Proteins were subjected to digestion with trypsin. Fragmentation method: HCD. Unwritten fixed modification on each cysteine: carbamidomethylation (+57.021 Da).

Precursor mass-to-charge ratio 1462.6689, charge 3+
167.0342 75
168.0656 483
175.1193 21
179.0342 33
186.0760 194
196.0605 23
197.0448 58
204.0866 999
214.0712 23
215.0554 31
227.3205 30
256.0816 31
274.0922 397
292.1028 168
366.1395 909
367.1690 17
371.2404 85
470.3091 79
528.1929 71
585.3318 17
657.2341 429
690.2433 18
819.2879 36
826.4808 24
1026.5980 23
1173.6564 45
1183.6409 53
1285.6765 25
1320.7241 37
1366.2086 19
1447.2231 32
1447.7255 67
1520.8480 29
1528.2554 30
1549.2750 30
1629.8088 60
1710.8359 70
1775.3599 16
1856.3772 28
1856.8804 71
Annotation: 168.07 -> ox HexNAc-2H2O | 175.12 -> y1 | 186.08 -> ox HexNAc-H2O | 204.09 -> ox HexNAc | 366.14 -> ox HexHexNAc | 371.24 -> y3 | 470.31 -> y4 | 528.19 -> ox Hex2HexNAc | 585.33 -> y5 | 826.48 -> y7 | 1026.60 -> y9 | 1173.66 -> y10 | 1183.64 -> Y1^2 | 1320.72 -> y11 | 1366.21 -> Y3^2 | 1447.22 -> Y4^2 | 1447.73 -> Y4^2 iso1 | 1520.85 -> y13 | 1528.26 -> Y5^2
Peptide: VSNQTLSLFFTVLQDVPVR, glycosylated (about 2223 Da of glycan, composition uncertain)
Reliability: good, 90%